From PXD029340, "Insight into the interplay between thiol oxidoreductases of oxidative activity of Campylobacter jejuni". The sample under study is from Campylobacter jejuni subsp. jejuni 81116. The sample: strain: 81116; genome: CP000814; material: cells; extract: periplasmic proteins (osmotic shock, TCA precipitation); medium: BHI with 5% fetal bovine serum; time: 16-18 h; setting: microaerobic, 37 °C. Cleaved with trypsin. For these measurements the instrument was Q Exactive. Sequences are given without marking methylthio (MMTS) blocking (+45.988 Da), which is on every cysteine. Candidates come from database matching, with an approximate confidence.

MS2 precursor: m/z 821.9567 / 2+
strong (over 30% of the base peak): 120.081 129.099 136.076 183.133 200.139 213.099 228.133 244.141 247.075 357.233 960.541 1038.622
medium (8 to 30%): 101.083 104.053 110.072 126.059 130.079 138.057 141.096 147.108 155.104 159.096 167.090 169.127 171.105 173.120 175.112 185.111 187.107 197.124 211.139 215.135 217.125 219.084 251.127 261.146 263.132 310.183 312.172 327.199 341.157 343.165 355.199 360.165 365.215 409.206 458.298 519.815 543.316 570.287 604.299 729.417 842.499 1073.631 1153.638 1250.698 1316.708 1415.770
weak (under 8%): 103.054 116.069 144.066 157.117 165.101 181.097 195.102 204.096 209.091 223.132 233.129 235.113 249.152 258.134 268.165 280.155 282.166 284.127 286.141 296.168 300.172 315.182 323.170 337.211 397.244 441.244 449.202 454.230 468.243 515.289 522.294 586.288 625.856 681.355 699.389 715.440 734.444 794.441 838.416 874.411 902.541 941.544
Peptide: NIVNEIPEIYTPLK [99%]
Formula: C76H123N17O23
Theoretical neutral mass: 1641.8978 Da
Intensity explained: 23%
Bond coverage: 7 of 13
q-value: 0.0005
Protein match: Probable cytosol aminopeptidase (pepA, Q9PP04)
Taxon: Campylobacter jejuni
Observed mass: 1641.899 Da
Order taken from the database: N1-I2, P7-E8, I9-Y10, T11-K14
Fragment annotation: 136.08 Imm-Y, 200.14 a(2), 228.13 b(2), 327.20 b(3), 441.24 b(4), 454.23 internal NEIP, 458.30 y(4), 570.29 b(5), 604.30 internal PEIYT, 699.39 y(12)-18^2, 734.44 y(6), 960.54 y(8), 1073.63 y(9), 1316.71 y(11), 1415.77 y(12)